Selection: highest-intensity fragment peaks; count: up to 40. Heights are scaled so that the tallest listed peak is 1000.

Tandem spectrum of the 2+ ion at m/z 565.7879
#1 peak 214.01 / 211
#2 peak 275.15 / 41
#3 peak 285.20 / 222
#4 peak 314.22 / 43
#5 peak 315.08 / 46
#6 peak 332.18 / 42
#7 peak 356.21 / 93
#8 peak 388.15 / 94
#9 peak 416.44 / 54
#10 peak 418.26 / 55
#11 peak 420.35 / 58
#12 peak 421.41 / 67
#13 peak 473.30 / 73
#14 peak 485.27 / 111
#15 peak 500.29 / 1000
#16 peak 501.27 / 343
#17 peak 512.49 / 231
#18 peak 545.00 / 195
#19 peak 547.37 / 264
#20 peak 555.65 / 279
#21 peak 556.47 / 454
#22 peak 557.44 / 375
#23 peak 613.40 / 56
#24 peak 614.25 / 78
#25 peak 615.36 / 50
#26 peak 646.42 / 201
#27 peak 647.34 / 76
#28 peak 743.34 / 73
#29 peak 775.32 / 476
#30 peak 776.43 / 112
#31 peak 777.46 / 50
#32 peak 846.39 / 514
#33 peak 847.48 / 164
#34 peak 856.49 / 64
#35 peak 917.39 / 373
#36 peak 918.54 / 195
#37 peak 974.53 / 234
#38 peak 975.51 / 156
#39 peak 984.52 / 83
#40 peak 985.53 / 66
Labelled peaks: 275.15 -> y2 +QK, 646.42 -> y5 +EEL, 775.32 -> y6 +E, 846.39 -> y7 +A, 917.39 -> y8 +A, 974.53 -> y9 +G, 214.01 -> b2 +(cam)-VG, 285.20 -> b3 +A, 356.21 -> b4 +A, 485.27 -> b5 +E, 614.25 -> b6 +E, 743.34 -> b7 +E, 856.49 -> b8 +L, 984.52 -> b9 +Q, 500.29 -> y4-NH3, 388.15 -> y3 or y6++, 556.47 -> parent-H2O++, 501.27 -> y4-NH3 isotope, 647.34 -> y5 isotope, 776.43 -> y6 isotope, 847.48 -> y7 isotope, 918.54 -> y8 isotope, 975.51 -> y9 isotope, 985.53 -> b9 isotope
Top candidate: (cam)-VGAAEEELQK
Assignment confidence: 80%
Other contenders: none in contention
Measured neutral mass: 1129.561 Da

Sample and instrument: The study's record names Homo sapiens and Mus musculus. Recorded for this sample: method: CID, ion trap MS/MS peak list (MaxQuant). Enzymatic digestion was performed using trypsin. Fragment m/z values are accurate only to about 0.5.